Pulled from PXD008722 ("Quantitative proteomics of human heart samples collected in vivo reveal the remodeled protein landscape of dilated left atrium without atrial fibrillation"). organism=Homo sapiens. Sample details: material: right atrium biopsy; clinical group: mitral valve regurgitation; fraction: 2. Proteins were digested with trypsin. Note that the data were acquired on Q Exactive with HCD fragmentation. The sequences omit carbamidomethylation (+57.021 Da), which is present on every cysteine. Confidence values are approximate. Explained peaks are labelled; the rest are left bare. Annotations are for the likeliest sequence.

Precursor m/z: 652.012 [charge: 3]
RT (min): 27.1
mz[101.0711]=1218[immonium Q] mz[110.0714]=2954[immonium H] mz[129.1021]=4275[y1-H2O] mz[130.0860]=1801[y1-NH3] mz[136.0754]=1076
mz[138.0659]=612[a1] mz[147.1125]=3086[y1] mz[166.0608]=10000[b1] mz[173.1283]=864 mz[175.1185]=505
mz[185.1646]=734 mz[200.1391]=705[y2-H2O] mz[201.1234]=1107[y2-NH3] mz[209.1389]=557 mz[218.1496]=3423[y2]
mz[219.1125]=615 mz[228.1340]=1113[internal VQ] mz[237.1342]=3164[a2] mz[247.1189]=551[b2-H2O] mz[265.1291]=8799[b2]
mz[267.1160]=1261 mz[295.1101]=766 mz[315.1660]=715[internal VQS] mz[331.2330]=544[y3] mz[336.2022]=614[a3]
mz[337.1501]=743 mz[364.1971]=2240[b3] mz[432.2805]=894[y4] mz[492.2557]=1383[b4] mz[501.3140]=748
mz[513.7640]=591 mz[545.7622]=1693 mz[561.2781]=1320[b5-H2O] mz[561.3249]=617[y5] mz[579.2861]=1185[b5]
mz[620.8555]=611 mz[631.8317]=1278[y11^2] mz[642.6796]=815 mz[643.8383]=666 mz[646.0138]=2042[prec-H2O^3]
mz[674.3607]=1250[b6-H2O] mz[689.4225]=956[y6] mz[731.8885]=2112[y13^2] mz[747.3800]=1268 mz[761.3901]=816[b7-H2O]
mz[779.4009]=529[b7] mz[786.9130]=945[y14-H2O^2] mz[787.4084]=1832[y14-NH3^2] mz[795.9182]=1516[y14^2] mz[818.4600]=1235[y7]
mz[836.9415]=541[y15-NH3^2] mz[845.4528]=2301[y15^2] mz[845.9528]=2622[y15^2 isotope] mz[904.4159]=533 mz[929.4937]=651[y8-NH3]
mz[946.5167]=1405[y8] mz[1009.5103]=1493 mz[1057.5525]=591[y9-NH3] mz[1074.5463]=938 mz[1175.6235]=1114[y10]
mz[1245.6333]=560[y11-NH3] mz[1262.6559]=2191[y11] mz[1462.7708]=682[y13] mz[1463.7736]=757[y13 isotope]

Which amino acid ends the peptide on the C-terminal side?
Lysine (K).

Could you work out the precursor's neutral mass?
Mass (neutral) 1953.014 Da, computed as (m/z − 1.00728) × 3.

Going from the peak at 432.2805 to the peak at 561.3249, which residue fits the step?
The match is glutamate (E): gap 129.0444, residue mass 129.0426.

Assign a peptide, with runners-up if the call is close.
[Formyl]-HVVQSISTQQEKETIAK (highly likely, 90%)